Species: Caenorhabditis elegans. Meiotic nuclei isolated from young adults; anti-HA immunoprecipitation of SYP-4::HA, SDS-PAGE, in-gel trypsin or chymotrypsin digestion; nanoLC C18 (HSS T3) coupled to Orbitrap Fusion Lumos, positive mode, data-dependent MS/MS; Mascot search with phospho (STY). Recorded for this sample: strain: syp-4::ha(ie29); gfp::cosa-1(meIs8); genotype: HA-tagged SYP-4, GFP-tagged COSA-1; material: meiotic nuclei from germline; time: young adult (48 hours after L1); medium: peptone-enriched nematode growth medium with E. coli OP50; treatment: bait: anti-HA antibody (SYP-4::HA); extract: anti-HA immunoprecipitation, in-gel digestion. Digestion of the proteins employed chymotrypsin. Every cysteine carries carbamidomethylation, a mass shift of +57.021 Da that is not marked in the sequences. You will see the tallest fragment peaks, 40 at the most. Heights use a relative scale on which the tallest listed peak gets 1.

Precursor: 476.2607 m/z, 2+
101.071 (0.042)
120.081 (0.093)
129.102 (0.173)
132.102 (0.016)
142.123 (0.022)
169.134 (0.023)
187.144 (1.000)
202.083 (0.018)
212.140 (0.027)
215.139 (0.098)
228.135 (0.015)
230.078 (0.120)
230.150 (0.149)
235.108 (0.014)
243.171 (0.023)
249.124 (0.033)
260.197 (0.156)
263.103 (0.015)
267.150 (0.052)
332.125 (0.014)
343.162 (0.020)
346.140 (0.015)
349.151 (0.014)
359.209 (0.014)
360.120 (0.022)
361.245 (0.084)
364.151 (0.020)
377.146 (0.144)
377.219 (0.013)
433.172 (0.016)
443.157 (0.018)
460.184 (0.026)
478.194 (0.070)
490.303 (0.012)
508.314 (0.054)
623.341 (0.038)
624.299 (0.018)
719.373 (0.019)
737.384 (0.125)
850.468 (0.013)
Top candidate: TLNDFTKL 0.99
Precursor error: -0.5 ppm; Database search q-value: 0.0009; Protein: Cyclin-dependent kinase 1 (cdk-1, P34556); Location: 18-25; Organism: Caenorhabditis elegans; Stretches of unproven order: none
Assignments:
mz,ion
120.081,F immonium
132.102,y1+
187.144,a2+
202.083,int ND-CO
212.140,int TK-H2O
215.139,b2+
228.135,int LN
230.078,int ND
230.150,int TK
235.108,int DF-CO
243.171,y2-NH3+
249.124,int FT
260.197,y2+
263.103,int DF
343.162,int LND
346.140,int DFT-H2O
359.209,int FTK-H2O
361.245,y3+
364.151,int DFT
377.146,int NDF
377.219,int FTK
478.194,int NDFT
490.303,y4-H2O+
508.314,y4+
623.341,y5+
719.373,y6-H2O+
737.384,y6+
850.468,y7+